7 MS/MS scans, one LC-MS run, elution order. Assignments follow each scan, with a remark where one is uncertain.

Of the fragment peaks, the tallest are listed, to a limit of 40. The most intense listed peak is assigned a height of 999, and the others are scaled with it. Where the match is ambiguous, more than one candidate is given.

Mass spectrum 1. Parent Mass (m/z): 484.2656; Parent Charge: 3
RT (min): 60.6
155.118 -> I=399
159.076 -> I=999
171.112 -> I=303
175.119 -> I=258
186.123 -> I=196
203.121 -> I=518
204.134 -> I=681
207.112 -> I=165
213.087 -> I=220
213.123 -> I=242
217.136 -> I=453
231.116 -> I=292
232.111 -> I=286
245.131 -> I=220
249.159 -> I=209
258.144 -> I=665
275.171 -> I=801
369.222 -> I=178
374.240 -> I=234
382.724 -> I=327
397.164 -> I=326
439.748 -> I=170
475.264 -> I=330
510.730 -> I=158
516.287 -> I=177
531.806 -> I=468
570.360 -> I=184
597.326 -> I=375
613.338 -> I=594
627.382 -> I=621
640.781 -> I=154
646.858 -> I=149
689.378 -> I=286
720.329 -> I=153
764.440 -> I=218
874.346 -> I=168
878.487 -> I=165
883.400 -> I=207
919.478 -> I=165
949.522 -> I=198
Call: SAVMLANHGPVVAGK, 0.99
Theoretical neutral mass: 1449.7762 Da
Mass error: -0.9 ppm
What each peak is: b2 (159.076) | int. AV (171.112) | y2-H2O (186.123) | int. VM-CO (203.121) | y2 (204.134) | int. ML-CO (217.136) | int. VM (231.116) | int. ML (245.131) | b3 (258.144) | y3 (275.171) | y4 (374.240) | y8++ (382.724) | y9++ (439.748) | y10++ (475.264) | y11++ (531.806) | y6 (570.360) | y12++ (597.326) | y7 (627.382) | y13++ (646.858) | y8 (764.440) | y9 (878.487) | y10 (949.522)

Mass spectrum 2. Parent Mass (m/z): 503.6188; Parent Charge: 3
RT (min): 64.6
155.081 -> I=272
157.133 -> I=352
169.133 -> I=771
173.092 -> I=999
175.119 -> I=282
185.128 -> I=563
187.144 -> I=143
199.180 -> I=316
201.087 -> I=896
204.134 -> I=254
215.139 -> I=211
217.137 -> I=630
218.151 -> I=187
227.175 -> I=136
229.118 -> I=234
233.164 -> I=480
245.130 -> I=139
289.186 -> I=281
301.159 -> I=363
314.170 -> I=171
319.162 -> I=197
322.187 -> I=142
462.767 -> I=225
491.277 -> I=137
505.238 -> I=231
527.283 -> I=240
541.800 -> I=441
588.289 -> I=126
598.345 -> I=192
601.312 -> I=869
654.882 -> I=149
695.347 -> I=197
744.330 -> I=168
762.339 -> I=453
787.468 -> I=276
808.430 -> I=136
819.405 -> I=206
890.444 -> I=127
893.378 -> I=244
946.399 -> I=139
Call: AELITGHSQALVAAK, 0.99
Theoretical neutral mass: 1507.8358 Da
Mass error: -0.8 ppm
What each peak is: a2 (173.092) | b2 (201.087) | y2 (218.151) | y3 (289.186) | b3 (314.170) | y9++ (462.767) | y10++ (491.277) | y11++ (541.800) | y12++ (598.345) | y13++ (654.882) | y8 (787.468)

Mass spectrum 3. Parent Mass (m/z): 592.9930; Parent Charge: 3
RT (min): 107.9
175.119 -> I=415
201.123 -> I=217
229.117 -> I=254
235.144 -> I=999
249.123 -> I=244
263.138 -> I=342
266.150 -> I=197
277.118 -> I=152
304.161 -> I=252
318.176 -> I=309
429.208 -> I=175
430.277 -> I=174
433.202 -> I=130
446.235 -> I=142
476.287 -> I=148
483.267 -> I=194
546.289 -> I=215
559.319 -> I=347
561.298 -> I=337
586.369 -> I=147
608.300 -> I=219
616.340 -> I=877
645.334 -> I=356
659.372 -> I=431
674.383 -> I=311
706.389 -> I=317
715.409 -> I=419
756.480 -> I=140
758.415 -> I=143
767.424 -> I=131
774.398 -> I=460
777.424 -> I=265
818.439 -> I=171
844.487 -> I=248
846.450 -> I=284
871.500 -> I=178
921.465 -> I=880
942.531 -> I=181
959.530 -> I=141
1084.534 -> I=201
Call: IDNPPAPILMVGLQGGGK, 0.99
Theoretical neutral mass: 1775.9604 Da
Mass error: -1.8 ppm
What each peak is: a2 (201.123) | b2 (229.117) | int. PPA (266.150) | y4 (318.176) | y5-NH3 (429.208) | y5 (446.235) | int. PPAPI (476.287) | y6 (559.319) | b6 (608.300) | y7 (616.340) | y8 (715.409) | b8 (818.439) | y9 (846.450) | y10 (959.530)
Likely co-fragmented peptide: VYFDLLEER, 2+, precursor 592.30. Ions: y1 (175.119) | b2 (263.138) | y2 (304.161) | y3 (433.202) | y4 (546.289) | y5 (659.372) | y6 (774.398) | y7 (921.465) | y8 (1084.534)

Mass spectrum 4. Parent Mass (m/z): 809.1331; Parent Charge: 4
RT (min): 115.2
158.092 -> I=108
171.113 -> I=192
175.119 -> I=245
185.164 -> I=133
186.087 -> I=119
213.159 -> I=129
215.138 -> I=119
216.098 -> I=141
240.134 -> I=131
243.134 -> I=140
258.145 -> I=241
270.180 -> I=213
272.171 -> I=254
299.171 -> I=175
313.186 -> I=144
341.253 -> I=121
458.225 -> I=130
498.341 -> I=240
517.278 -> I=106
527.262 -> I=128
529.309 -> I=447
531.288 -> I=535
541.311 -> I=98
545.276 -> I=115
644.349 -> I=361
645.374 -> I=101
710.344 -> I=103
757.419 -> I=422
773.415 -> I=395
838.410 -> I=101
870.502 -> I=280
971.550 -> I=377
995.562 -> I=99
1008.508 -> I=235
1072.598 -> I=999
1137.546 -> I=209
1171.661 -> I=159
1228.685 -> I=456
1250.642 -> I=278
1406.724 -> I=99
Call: SAGLEPSDLDYINAHGTSTMADTIELGAVER, 0.60
What each peak is: y1-NH3 (158.092) | y1 (175.119) | b3 (216.098) | b5 (458.225) | y5 (531.288) | y7 (773.415)
Likely co-fragmented peptide: LGSMGVTTLLDGSLPR, 2+, precursor 808.94. Ions: b2 (171.113) | b3 (258.145) | y2 (272.171) | y5 (529.309) | b6 (545.276) | y7 (757.419) | y8 (870.502) | y9 (971.550) | y10 (1072.598) | y11 (1171.661) | y12 (1228.685)

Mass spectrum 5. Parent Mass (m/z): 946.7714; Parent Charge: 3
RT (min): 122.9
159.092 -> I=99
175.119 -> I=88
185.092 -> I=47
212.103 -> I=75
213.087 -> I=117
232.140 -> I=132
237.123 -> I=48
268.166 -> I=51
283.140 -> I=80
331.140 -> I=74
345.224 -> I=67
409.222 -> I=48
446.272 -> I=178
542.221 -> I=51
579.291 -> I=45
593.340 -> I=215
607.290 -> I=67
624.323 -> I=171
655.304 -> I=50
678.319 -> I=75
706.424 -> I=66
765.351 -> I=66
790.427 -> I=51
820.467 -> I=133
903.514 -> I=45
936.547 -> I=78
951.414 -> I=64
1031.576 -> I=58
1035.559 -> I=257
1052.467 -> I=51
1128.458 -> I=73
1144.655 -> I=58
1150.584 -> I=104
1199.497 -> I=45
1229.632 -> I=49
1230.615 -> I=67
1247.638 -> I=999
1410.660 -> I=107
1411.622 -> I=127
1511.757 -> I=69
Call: WGSYLGDGYEAQTYPDSQNLFTLGR, 0.99
Theoretical neutral mass: 2837.2933 Da
Mass error: -0.3 ppm
What each peak is: immonium W (159.092) | y1 (175.119) | int. PD-CO (185.092) | int. PD (213.087) | y2 (232.140) | b3 (331.140) | y3 (345.224) | y4 (446.272) | int. PDSQN (542.221) | a5 (579.291) | y5 (593.340) | b5 (607.290) | y11++ (624.323) | int. PDSQNL (655.304) | y6 (706.424) | y7 (820.467) | y9 (1035.559) | b10 (1128.458) | y10 (1150.584) | b11 (1199.497) | y11-H2O (1229.632) | y11-NH3 (1230.615) | y11 (1247.638) | y13 (1511.757)

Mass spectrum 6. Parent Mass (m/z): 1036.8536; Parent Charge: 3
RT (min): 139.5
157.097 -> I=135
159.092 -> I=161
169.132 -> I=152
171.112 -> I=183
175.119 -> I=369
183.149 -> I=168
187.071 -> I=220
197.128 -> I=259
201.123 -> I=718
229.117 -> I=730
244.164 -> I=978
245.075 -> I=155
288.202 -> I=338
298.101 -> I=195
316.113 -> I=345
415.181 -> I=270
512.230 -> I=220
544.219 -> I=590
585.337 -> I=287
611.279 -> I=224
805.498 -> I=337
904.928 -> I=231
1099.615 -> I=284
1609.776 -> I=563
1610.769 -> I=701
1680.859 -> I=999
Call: DIADEIGVGFIGLGAAPIWTHDQM[Oxidation]PLMPK, 0.90
Theoretical neutral mass: 3107.5460 Da
Mass error: -2.3 ppm
What each peak is: int. GV (157.097) | immonium W (159.092) | int. IG (171.112) | int. AD (187.071) | a2 (201.123) | b2 (229.117) | y2 (244.164) | int. DE (245.075) | int. ADE-H2O (298.101) | int. ADE (316.113) | b4 (415.181) | b5 (544.219) | y5 (585.337) | y16++ (904.928) | y13 (1609.776) | y13 M+1 (1610.769)

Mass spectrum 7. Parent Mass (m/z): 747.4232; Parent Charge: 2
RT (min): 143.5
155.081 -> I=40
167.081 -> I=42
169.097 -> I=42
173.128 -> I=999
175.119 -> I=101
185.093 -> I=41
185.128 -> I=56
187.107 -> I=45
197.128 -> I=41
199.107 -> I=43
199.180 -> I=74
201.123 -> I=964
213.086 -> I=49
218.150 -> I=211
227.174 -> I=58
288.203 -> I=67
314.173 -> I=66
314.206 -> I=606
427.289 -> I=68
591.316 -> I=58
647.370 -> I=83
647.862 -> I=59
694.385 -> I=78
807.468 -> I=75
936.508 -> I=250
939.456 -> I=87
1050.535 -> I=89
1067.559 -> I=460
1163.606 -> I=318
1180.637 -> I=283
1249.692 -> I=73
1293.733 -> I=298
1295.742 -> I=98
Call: TVILQNIAHSIER, 0.90
Theoretical neutral mass: 1492.8362 Da
Mass error: -2.9 ppm
What each peak is: a2 (173.128) | y1 (175.119) | int. IA (185.128) | int. IL-CO (199.180) | b2 (201.123) | int. IL (227.174) | b3 (314.206) | b4 (427.289) | y11++ (647.370) | y9-NH3 (1050.535) | y9 (1067.559) | y10-NH3 (1163.606) | y10 (1180.637) | y11 (1293.733)

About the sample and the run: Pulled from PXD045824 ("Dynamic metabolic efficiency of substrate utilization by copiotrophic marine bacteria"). Organisms in this study: Alteromonas macleodii and Ruegeria pomeroyi DSS-3. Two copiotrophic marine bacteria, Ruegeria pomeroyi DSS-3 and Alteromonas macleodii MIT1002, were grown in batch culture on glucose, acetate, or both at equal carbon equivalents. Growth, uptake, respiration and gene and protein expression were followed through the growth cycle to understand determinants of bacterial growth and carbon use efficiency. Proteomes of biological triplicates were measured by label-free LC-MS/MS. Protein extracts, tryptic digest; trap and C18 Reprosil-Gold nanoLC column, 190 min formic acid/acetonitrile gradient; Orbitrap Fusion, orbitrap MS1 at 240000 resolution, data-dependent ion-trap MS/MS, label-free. Experimental condition: strain: DSS-3; material: cells; medium: acetate. Proteins were cut into peptides with trypsin. Acquisition instrument: Orbitrap Fusion.